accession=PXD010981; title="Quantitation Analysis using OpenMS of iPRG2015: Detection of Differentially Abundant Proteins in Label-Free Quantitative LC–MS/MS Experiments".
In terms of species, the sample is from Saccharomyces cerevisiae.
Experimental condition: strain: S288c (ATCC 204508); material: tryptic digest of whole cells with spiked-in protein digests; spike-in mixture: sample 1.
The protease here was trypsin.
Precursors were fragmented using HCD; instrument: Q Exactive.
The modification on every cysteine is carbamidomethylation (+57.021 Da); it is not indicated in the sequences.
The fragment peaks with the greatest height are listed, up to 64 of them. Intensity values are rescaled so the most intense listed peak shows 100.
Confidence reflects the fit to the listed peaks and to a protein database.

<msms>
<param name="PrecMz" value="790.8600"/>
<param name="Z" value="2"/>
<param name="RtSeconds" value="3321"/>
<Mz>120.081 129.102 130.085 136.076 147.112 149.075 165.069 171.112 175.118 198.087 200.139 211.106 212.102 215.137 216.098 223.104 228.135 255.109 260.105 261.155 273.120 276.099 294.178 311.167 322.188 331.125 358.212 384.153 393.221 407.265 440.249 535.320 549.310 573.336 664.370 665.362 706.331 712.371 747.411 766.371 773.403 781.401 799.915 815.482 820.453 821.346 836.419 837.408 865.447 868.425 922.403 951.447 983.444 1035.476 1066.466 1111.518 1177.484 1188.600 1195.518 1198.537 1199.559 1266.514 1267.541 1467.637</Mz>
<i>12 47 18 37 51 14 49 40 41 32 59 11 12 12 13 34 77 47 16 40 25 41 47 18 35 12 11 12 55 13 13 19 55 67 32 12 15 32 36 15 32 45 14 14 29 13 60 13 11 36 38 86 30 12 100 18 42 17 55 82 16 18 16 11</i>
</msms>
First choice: LGGSAEDN(deam)GDEQIFK [0.98]
Modified residues: deamidation on N8
Elemental formula: C66H101N17O28
Calculated monoisotopic mass: 1579.7002 Da
Error: +3.3 ppm
Matched intensity: 41%
Cleavages seen: 12 of 14
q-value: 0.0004
Protein match: Uncharacterized protein YMR315W (YMR315W, Q04869)
Residues: 274-288
Species: Saccharomyces cerevisiae
Neutral mass: 1579.705 Da
Residues the ladder does not order: S4-A5, G9-D10
Explained peaks: 120.081 = imm. F, 129.102 = y1-H2O, 130.085 = y1-NH3, 147.112 = y1, 171.112 = b2, 198.087 = internal GSA-H2O, 200.139 = a3, 216.098 = internal GSA, 228.135 = b3, 273.120 = internal GGSA, 294.178 = y2, 407.265 = y3, 535.320 = y4, 664.370 = y5, 836.419 = y7, 951.447 = y8, 1066.466 = y9, 1177.484 = y10-H2O, 1195.518 = y10, 1467.637 = y14